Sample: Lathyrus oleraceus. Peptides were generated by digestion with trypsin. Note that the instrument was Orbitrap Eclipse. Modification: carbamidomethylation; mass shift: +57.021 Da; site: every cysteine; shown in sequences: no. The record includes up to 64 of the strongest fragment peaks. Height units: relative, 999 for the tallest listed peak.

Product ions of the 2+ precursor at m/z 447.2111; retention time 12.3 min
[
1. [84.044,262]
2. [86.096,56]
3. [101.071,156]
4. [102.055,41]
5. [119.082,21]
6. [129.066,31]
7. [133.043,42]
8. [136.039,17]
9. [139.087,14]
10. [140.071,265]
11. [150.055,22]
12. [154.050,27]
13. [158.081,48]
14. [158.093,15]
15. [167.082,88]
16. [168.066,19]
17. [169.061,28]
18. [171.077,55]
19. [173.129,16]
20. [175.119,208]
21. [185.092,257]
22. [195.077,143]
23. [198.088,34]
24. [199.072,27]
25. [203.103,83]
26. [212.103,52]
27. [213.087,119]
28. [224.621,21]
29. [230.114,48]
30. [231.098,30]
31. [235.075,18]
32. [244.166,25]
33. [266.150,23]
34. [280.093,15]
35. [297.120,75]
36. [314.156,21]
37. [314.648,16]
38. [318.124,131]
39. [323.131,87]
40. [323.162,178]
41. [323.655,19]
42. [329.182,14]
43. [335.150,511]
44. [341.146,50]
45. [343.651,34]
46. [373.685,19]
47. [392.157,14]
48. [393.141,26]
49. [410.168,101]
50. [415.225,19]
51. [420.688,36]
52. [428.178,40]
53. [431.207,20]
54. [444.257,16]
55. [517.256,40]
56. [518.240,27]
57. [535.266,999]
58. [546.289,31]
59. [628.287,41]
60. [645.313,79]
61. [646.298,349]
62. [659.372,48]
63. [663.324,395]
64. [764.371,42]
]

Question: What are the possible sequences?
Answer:
1) ETQSLCR (0.99)

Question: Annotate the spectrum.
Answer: 84.04 imm E-H2O; 86.10 imm L/I; 101.07 imm Q; 102.06 a1; 133.04 imm C(cam); 158.09 y1-NH3; 175.12 y1; 203.10 a2; 212.10 int(TQ-H2O); 213.09 b2-H2O; 230.11 int(TQ); 231.10 b2; 318.12 y2-NH3; 323.16 y5-H2O^2+; 323.66 y5-NH3^2+; 329.18 int(QSL); 335.15 y2; 341.15 b3-H2O; 373.69 y6-H2O^2+; 428.18 b4-H2O; 431.21 y3-NH3; 517.26 y4-H2O; 518.24 y4-NH3; 535.27 y4; 645.31 y5-H2O; 646.30 y5-NH3; 663.32 y5; 764.37 y6